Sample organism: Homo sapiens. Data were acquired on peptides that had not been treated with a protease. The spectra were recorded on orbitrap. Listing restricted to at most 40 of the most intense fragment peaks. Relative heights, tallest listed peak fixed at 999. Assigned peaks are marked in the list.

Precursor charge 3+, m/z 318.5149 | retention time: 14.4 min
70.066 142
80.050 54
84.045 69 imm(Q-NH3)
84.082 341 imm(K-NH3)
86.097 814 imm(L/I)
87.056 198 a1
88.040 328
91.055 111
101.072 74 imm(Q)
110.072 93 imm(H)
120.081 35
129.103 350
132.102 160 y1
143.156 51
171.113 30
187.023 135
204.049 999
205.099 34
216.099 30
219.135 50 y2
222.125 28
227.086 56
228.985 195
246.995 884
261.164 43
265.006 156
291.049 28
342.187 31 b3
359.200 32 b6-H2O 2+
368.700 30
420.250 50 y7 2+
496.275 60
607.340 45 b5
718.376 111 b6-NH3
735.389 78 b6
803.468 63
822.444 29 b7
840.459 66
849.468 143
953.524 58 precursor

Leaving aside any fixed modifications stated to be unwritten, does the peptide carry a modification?
None to report.

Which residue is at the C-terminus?
Leucine or isoleucine [L/I].

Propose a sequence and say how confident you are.
NARHKQSL
Probability correct: 99%
Other contenders: none